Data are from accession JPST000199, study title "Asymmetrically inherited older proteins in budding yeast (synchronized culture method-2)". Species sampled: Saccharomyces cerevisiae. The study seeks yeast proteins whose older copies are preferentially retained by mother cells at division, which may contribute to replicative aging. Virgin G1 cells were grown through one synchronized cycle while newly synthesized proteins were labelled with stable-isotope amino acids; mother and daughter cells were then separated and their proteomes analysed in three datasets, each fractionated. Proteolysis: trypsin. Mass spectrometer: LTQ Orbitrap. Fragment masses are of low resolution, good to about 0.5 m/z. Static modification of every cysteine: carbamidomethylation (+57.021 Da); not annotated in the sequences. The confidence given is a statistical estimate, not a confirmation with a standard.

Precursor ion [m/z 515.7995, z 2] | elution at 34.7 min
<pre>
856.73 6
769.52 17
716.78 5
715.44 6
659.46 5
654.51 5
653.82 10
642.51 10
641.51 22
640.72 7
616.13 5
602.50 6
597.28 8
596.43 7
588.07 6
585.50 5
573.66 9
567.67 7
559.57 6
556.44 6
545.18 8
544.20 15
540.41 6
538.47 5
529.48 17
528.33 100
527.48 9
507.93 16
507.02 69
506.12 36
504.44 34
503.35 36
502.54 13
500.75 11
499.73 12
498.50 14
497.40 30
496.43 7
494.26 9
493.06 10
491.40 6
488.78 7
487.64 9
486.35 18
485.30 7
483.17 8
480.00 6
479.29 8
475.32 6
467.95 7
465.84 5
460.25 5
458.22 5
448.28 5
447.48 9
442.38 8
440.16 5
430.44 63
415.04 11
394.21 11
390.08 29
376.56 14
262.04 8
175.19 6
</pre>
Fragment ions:
* 528.33 = y4
* 507.02 = p-H2O++
* 503.35 = b4
* 390.08 = b3
* 641.51 = y5
* 486.35 = b4-NH3
* 529.48 = y4 13C
* 769.52 = y6
* 642.51 = y5 13C
* 262.04 = b2
* 485.30 = b4-H2O
* 475.32 = a4
Proposed sequence: FNQIPLHR(+6.02) (prob. 0.95)
Elemental formula: C41[13C]6H73N15O11
Theoretical neutral mass: 1029.5815 Da
Precursor error: +2.8 ppm
Bonds covered: 3 of 7
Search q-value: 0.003
Protein's organism: Saccharomyces cerevisiae
Neutral mass: 1029.584 Da
Residues whose order the peaks leave open: F1-N2, P5-R8